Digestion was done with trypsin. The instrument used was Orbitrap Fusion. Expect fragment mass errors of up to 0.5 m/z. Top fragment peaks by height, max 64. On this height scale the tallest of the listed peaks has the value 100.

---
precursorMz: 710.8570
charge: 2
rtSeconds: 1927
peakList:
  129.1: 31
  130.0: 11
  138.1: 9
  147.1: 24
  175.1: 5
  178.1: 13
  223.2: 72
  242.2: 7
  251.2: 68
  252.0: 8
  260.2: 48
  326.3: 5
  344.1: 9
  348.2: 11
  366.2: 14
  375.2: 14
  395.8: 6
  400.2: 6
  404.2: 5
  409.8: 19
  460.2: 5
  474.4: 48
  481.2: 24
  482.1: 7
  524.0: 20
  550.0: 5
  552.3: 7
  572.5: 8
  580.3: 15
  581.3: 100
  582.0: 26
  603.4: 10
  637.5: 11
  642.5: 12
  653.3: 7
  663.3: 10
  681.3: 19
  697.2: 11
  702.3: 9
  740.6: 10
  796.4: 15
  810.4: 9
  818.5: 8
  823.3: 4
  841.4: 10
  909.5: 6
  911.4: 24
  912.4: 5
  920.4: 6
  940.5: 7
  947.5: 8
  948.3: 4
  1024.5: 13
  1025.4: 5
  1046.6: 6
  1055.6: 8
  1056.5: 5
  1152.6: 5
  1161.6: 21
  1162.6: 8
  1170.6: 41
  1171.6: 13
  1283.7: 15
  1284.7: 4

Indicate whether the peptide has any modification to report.
No modifications to list.

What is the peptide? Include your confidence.
HLDDVTHEVDIK (prob. 99%)

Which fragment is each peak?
[(147.1, "y1"), (260.2, "y2"), (375.2, "y3"), (474.4, "y4"), (603.4, "y5"), (841.4, "y7"), (940.5, "y8"), (1055.6, "y9"), (1170.6, "y10"), (1283.7, "y11"), (642.5, "y11++"), (251.2, "b2"), (366.2, "b3"), (481.2, "b4"), (580.3, "b5"), (681.3, "b6"), (818.5, "b7"), (409.8, "b7++"), (947.5, "b8"), (1046.6, "b9"), (524.0, "b9++"), (1161.6, "b10"), (581.3, "b10++"), (129.1, "y1-H2O"), (242.2, "y2-H2O"), (823.3, "y7-H2O"), (1152.6, "y10-H2O"), (348.2, "b3-H2O"), (663.3, "b6-H2O"), (223.2, "a2"), (552.3, "a5"), (653.3, "a6"), (482.1, "b4 M+1"), (948.3, "b8 M+1"), (1056.5, "y9 M+1"), (1162.6, "b10 M+1"), (1171.6, "y10 M+1"), (1284.7, "y11 M+1")]

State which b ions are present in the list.
b2, b3, b4, b5, b6, b7, b8, b9 and b10.

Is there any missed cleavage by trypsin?
Missed sites: 0.

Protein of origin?
Alcohol dehydrogenase (MSMEG_2079, A0QU52), residues 295 to 306.

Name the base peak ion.
It is b10++ at m/z 581.3: the first 10 residues (HLDDVTHEVD), charge 2+.